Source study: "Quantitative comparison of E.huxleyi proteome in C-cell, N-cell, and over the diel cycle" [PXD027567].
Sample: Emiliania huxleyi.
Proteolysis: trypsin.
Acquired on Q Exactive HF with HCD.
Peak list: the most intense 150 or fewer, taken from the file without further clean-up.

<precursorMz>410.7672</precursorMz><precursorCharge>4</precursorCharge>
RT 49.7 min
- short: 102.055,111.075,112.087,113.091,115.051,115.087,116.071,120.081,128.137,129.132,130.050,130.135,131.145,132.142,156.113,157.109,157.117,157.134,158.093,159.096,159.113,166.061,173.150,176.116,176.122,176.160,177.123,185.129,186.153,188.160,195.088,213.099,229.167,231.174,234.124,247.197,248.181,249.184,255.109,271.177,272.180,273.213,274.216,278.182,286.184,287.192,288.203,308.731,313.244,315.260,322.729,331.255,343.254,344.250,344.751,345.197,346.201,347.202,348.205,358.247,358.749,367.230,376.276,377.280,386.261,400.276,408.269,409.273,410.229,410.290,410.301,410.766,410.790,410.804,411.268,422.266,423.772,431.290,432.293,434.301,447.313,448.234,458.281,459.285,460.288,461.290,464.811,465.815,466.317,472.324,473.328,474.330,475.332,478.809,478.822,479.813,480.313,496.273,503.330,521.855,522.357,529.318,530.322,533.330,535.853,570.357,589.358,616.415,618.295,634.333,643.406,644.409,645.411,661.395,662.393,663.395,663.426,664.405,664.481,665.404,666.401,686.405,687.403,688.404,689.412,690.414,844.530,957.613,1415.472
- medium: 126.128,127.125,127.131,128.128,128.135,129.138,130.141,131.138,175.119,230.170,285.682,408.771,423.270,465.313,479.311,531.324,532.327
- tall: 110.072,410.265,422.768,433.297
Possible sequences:
#1 [+229.1629]-GK[+229.1629]AELIHGK[+229.1629]	very high, 99%
Formula: C66[13C]12H133N16[15N]3O18
Precursor error: +0.4 ppm
Precursor neutral mass: 1639.040 Da
Stretches of unproven order: none
Peak assignments: 422.768 b4 2+ | 110.072 Imm-H | 433.297 y2 | 129.138 tag reporter | 230.170 intact tag | 128.128 tag reporter | 127.131 tag reporter | 128.135 tag reporter | 127.125 tag reporter | 130.141 tag reporter | 131.138 tag reporter | 423.270 b4 2+ M+1 | 479.311 b5 2+ | 126.128 tag reporter | 285.682 y3 2+ | 376.276 y1 | 410.766 precursor 4+ | 479.813 b5 2+ M+1 | 129.132 tag reporter | 358.247 b3 2+ | 422.266 b8 3+ | 130.135 tag reporter | 570.357 y3 | 231.174 intact tag M+1 | 434.301 y2 M+1 | 535.853 b6 2+ | 131.145 tag reporter | 423.772 b4 2+ M+2 | 322.729 b2 2+ | 132.142 tag reporter M+1 | 377.280 y1 M+1 | 358.749 b3 2+ M+1 | 111.075 Imm-H M+1 | 286.184 y3 2+ M+1 | 480.313 b5 2+ M+2 | 844.530 b4 | 195.088 int. HG | 102.055 Imm-E | 287.192 b1 | 957.613 b5 | 128.137 tag reporter